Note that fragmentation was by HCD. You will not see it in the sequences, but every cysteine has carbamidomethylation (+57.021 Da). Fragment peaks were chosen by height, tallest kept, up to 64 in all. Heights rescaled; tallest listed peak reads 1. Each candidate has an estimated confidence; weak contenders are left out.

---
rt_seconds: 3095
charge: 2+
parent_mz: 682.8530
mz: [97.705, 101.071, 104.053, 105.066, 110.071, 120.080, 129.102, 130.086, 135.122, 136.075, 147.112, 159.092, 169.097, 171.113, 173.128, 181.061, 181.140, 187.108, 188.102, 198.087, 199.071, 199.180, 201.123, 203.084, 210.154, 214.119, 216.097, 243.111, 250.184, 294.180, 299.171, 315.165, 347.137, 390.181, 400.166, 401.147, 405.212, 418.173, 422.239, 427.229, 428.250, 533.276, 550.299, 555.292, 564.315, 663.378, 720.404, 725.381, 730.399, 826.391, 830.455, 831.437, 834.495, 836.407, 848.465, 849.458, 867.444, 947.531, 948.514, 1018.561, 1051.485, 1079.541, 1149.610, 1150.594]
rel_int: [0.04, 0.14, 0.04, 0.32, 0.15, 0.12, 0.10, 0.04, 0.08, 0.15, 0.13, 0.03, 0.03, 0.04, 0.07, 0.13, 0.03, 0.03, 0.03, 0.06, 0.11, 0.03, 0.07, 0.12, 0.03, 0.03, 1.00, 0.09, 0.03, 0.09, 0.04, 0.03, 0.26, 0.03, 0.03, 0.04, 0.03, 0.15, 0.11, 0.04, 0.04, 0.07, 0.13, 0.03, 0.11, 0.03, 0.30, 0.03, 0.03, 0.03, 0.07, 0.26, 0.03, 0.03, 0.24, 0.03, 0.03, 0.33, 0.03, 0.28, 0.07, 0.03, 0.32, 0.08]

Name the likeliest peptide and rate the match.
{"SQMAVQGLQQFK": "99%"}

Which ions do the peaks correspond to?
101.071 [imm Q], 104.053 [imm M], 120.080 [imm F], 129.102 [y1-H2O], 130.086 [y1-NH3], 147.112 [y1], 171.113 [int. AV], 188.102 [a2], 198.087 [b2-H2O], 199.071 [b2-NH3], 203.084 [int. MA], 216.097 [b2], 294.180 [y2], 299.171 [int. AVQ], 347.137 [b3], 390.181 [a4], 400.166 [b4-H2O], 401.147 [b4-NH3], 405.212 [y3-NH3], 418.173 [b4], 422.239 [y3], 427.229 [int. QGLQ], 533.276 [y4-NH3], 550.299 [y4], 663.378 [y5], 720.404 [y6], 831.437 [y7-NH3], 848.465 [y7], 947.531 [y8], 1018.561 [y9], 1149.610 [y10]

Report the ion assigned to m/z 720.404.
It is y6 at m/z 720.404: the last 6 residues (GLQQFK), charge 1+.

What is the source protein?
Translocation protein SEC63 homolog (SEC63, Q9UGP8), residues 370 to 381.

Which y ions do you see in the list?
y1, y2, y3, y4, y5, y6, y7, y8, y9 and y10.